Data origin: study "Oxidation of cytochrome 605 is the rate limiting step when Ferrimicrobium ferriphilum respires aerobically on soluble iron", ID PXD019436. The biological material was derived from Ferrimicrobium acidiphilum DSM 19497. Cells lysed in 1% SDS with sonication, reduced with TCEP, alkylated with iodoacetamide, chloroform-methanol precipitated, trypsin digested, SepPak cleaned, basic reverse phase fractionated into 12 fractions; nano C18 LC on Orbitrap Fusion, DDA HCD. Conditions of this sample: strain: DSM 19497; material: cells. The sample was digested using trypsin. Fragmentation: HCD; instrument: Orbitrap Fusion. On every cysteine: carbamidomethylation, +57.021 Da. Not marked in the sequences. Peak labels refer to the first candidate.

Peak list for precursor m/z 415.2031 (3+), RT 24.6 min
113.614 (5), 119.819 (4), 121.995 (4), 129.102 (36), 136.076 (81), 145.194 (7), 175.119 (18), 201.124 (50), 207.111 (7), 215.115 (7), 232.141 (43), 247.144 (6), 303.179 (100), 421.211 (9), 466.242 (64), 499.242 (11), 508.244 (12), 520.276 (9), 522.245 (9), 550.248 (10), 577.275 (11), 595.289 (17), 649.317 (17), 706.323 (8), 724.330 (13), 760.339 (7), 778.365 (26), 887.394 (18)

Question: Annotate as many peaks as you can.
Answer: 303.179 -> y3; 136.076 -> Y immonium; 466.242 -> y4; 201.124 -> a2; 232.141 -> y2; 778.365 -> b6; 175.119 -> y1; 887.394 -> y7; 595.289 -> y5; 649.317 -> b5; 724.330 -> y6; 508.244 -> y8++; 499.242 -> y8-H2O++; 577.275 -> y5-H2O; 421.211 -> KYE internal; 520.276 -> b4; 706.323 -> y6-H2O; 760.339 -> b6-H2O; 215.115 -> y2-NH3

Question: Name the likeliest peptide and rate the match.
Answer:
#1 DLKYEEYAGR: confident, 99%

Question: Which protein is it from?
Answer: Transcription termination/antitermination protein NusA (nusA, A0A0D8FWS4), residues 105 to 114.

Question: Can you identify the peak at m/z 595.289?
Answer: m/z 595.289 is y5: the last 5 residues (EYAGR), charge 1+.